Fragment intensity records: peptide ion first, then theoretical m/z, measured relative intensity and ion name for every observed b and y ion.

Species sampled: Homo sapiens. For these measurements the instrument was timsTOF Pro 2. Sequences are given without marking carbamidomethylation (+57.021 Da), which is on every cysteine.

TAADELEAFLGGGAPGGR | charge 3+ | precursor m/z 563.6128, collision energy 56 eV
mz 175.12 intens 54 y1,
mz 229.13 intens 48 y5 2+,
mz 232.14 intens 27 y2,
mz 289.16 intens 29 y3,
mz 359.16 intens 22 b4,
mz 386.21 intens 42 y4,
mz 457.25 intens 36 y5,
mz 480.26 intens 36 y11 2+,
mz 488.20 intens 35 b5,
mz 514.27 intens 53 y6,
mz 571.29 intens 46 y7,
mz 601.28 intens 45 b6,
mz 628.32 intens 100 y8,
mz 730.33 intens 13 b7,
mz 741.40 intens 19 y9,
mz 801.36 intens 28 b8,
mz 888.47 intens 5 y10,
mz 959.51 intens 29 y11,
mz 1088.55 intens 34 y12

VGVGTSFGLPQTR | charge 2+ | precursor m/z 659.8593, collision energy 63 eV
mz 276.17 intens 53 y2,
mz 313.19 intens 9 b4,
mz 404.23 intens 27 y3,
mz 501.27 intens 73 b6,
mz 501.28 intens 92 y4,
mz 614.36 intens 30 y5,
mz 648.34 intens 31 b7,
mz 671.38 intens 84 y6,
mz 705.36 intens 50 b8,
mz 818.44 intens 52 b9,
mz 818.45 intens 49 y7,
mz 905.48 intens 46 y8,
mz 1006.53 intens 32 y9,
mz 1043.55 intens 27 b11,
mz 1063.55 intens 100 y10,
mz 1144.60 intens 43 b12,
mz 1162.62 intens 22 y11,
mz 1219.64 intens 26 y12

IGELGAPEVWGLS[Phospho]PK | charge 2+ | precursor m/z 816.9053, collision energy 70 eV
mz 171.11 intens 20 b2,
mz 244.17 intens 60 y2,
mz 300.16 intens 100 b3,
mz 411.16 intens 36 y3,
mz 413.24 intens 17 b4,
mz 470.26 intens 6 b5,
mz 524.25 intens 7 y4,
mz 541.30 intens 17 b6,
mz 581.27 intens 35 y5,
mz 638.35 intens 16 b7,
mz 767.35 intens 27 y6,
mz 767.39 intens 15 b8,
mz 866.42 intens 27 y7,
mz 866.46 intens 17 b9,
mz 995.46 intens 14 y8,
mz 1052.54 intens 11 b10,
mz 1092.51 intens 78 y9,
mz 1109.56 intens 16 b11,
mz 1163.55 intens 46 y10,
mz 1220.57 intens 14 y11,
mz 1222.65 intens 14 b12,
mz 1333.66 intens 5 y12,
mz 1519.72 intens 10 y14

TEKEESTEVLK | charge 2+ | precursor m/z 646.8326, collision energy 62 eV
mz 231.10 intens 73 b2,
mz 260.20 intens 100 y2,
mz 359.19 intens 39 b3,
mz 359.27 intens 43 y3,
mz 488.24 intens 34 b4,
mz 488.31 intens 46 y4,
mz 617.28 intens 39 b5,
mz 676.39 intens 6 y6,
mz 704.31 intens 45 b6,
mz 805.36 intens 28 b7,
mz 805.43 intens 79 y7,
mz 934.40 intens 34 b8,
mz 934.47 intens 56 y8,
mz 1062.57 intens 43 y9

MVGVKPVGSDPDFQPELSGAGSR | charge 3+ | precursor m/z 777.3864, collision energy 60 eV
mz 231.12 intens 9 b2,
mz 288.14 intens 32 b3,
mz 319.17 intens 23 y3,
mz 324.18 intens 27 y7 2+,
mz 387.21 intens 48 b4,
mz 390.21 intens 21 y4,
mz 428.24 intens 45 b9 2+,
mz 437.22 intens 58 y9 2+,
mz 447.23 intens 27 y5,
mz 515.30 intens 25 b5,
mz 534.26 intens 90 y6,
mz 534.28 intens 15 b11 2+,
mz 591.79 intens 35 b12 2+,
mz 647.35 intens 51 y7,
mz 665.33 intens 26 b13 2+,
mz 680.83 intens 34 y13 2+,
mz 711.42 intens 27 b7,
mz 768.44 intens 16 b8,
mz 776.39 intens 33 y8,
mz 810.37 intens 21 y16 2+,
mz 855.48 intens 15 b9,
mz 873.44 intens 100 y9,
mz 942.46 intens 13 b18 2+,
mz 970.50 intens 48 b10,
mz 972.48 intens 9 y19 2+,
mz 1001.50 intens 24 y10,
mz 1148.57 intens 21 y11,
mz 1182.58 intens 25 b12,
mz 1263.60 intens 21 y12,
mz 1329.65 intens 24 b13,
mz 1360.65 intens 14 y13,
mz 1457.71 intens 30 b14,
mz 1475.68 intens 27 y14

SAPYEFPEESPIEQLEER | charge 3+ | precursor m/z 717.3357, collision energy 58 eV
mz 175.12 intens 31 y1,
mz 304.16 intens 55 y2,
mz 419.19 intens 10 b4,
mz 433.20 intens 49 y3,
mz 507.27 intens 40 y8 2+,
mz 546.29 intens 36 y4,
mz 548.24 intens 25 b5,
mz 550.78 intens 22 y9 2+,
mz 615.30 intens 25 y10 2+,
mz 674.35 intens 58 y5,
mz 695.30 intens 39 b6,
mz 728.35 intens 28 y12 2+,
mz 803.39 intens 100 y6,
mz 866.41 intens 18 y14 2+,
mz 916.47 intens 20 y7,
mz 921.40 intens 20 b8,
mz 996.47 intens 4 y16 2+,
mz 1013.53 intens 73 y8,
mz 1050.44 intens 21 b9,
mz 1100.56 intens 55 y9,
mz 1137.47 intens 23 b10,
mz 1229.60 intens 50 y10,
mz 1358.64 intens 27 y11,
mz 1455.70 intens 16 y12,
mz 1476.65 intens 17 b13,
mz 1602.76 intens 20 y13

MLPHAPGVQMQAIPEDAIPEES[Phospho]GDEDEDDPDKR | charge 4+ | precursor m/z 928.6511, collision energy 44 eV
mz 152.11 intens 18 y2 2+,
mz 175.12 intens 66 y1,
mz 245.13 intens 22 b2,
mz 258.15 intens 11 y4 2+,
mz 303.21 intens 51 y2,
mz 342.18 intens 9 b3,
mz 402.22 intens 8 b8 2+,
mz 418.24 intens 13 y3,
mz 466.24 intens 8 b9 2+,
mz 479.24 intens 14 b4,
mz 495.21 intens 9 y8 2+,
mz 515.29 intens 100 y4,
mz 550.28 intens 50 b5,
mz 617.25 intens 10 y10 2+,
mz 630.32 intens 14 y5,
mz 631.31 intens 8 b12 2+,
mz 647.33 intens 5 b6,
mz 704.35 intens 9 b7,
mz 729.26 intens 7 y12 2+,
mz 736.38 intens 5 b14 2+,
mz 745.35 intens 13 y6,
mz 803.42 intens 22 b8,
mz 874.39 intens 12 y7,
mz 931.48 intens 14 b9,
mz 989.42 intens 11 y8,
mz 1062.52 intens 13 b10,
mz 1063.52 intens 7 b20 2+,
mz 1118.46 intens 11 y9,
mz 1190.58 intens 6 b11,
mz 1233.49 intens 6 y10,
mz 1261.62 intens 6 b12,
mz 1290.51 intens 6 y11,
mz 1374.70 intens 5 b13,
mz 1715.59 intens 11 y14,
mz 1715.82 intens 3 b16,
mz 1812.64 intens 6 y15,
mz 1996.77 intens 6 y17

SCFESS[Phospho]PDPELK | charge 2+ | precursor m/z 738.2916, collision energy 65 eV
mz 248.07 intens 19 b2,
mz 260.20 intens 16 y2,
mz 389.24 intens 9 y3,
mz 395.14 intens 15 b3,
mz 486.29 intens 100 y4,
mz 524.18 intens 7 b4,
mz 601.32 intens 14 y5,
mz 611.21 intens 5 b5,
mz 698.37 intens 18 y6,
mz 865.37 intens 1 y7,
mz 952.40 intens 6 y8,
mz 1081.44 intens 18 y9,
mz 1228.51 intens 5 y10

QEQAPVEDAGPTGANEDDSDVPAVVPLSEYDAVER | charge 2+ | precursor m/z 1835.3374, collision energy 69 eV
mz 175.12 intens 28 y1,
mz 386.17 intens 68 b3,
mz 457.20 intens 64 b4,
mz 474.27 intens 84 y4,
mz 589.29 intens 81 y5,
mz 653.33 intens 31 b6,
mz 752.36 intens 32 y6,
mz 782.37 intens 100 b7,
mz 881.40 intens 41 y7,
mz 968.43 intens 71 y8,
mz 1178.57 intens 79 y10,
mz 1277.64 intens 12 y11,
mz 1376.71 intens 39 y12,
mz 1465.66 intens 53 b15,
mz 1544.80 intens 13 y14,
mz 1758.89 intens 31 y16,
mz 1824.75 intens 12 b18,
mz 1845.92 intens 56 y17,
mz 1960.95 intens 32 y18

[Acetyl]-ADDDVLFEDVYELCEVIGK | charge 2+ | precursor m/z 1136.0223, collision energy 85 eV
mz 229.08 intens 100 b2,
mz 459.14 intens 73 b4,
mz 1062.43 intens 61 b9,
mz 1110.55 intens 41 y9,
mz 1600.76 intens 60 y13